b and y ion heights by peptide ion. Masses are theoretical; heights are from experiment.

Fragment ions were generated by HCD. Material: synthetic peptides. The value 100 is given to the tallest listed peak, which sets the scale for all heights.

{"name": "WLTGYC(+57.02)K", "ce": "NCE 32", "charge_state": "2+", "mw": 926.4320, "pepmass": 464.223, "mz": [628.28,307.14,741.36,527.23,470.21,300.17,147.11,401.22,314.64,458.24], "intensity": [100,67,43,32,15,9,7,2,1,1], "label": ["y5","y2","y6","y4","y3","b2","y1","b3","y5(2+)","b4"]}

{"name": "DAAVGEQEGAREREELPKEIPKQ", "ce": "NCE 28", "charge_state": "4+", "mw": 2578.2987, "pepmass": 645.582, "mz": [187.07,258.11,741.72,774.74,372.22,798.42,147.08,357.18,736.70,275.17,919.44,485.31,614.35,722.71,679.70], "intensity": [100,96,95,51,51,43,36,10,8,6,5,5,4,3,2], "label": ["b2","b3","y19(3+)","y20(3+)","y3","y21(3+)","y1","b4","b20(3+)","y2","b17(2+)","y4","y5","y18(3+)","y17(3+)"]}

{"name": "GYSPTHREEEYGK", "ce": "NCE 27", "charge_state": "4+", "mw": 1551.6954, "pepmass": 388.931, "mz": [444.88,415.87,574.77,524.25,623.30,455.72,593.76,367.20,221.09,383.52,204.13,147.11,666.81,496.24,349.83,754.33,910.43,625.28,308.12,499.23], "intensity": [100,84,71,35,32,11,10,10,9,8,7,7,3,3,3,2,2,1,1,1], "label": ["y11(3+)","y10(3+)","y9(2+)","y8(2+)","y10(2+)","y7(2+)","b10(2+)","y3","b2","y9(3+)","y2","y1","y11(2+)","y4","y8(3+)","y6","y7","y5","b3","y12(3+)"]}

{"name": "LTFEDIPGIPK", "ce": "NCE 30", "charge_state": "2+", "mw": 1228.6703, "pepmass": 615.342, "mz": [1015.55,147.11,244.17,511.32,215.14,739.43,868.48,508.28,624.41,1116.59,873.44,362.21,256.17,986.52,414.27,357.25,491.25], "intensity": [100,66,63,54,52,37,33,30,17,14,10,7,5,5,4,4,3], "label": ["y9","y1","y2","y5","b2","y7","y8","y9(2+)","y6","y10","b8","b3","y5(2+)","b9","y4","y3","b4"]}

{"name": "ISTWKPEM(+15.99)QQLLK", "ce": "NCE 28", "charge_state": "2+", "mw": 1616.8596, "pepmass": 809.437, "mz": [1002.53,709.38,1130.62,752.90,565.82,623.30,260.20,488.25,147.11,616.35,658.86,679.84,1358.68,302.17,776.43,373.28,201.12,501.34,1316.70,1471.76,905.48], "intensity": [100,17,17,14,13,13,12,12,10,8,7,7,6,5,5,4,2,2,2,1,1], "label": ["y8","y11(2+)","y9","y12(2+)","y9(2+)","b10(2+)","y2","b4","y1","b5","y10(2+)","b11(2+)","b11","b3","y6","y3","b2","y4","y10","b12","y7"]}

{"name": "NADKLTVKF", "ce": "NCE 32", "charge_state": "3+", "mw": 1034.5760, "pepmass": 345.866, "mz": [294.18,166.09,393.25,494.30,607.38,368.24,425.76,197.13,247.65,186.09], "intensity": [100,42,32,23,9,6,6,5,3,3], "label": ["y2","y1","y3","y4","y5","y6(2+)","y7(2+)","y3(2+)","y4(2+)","b2"]}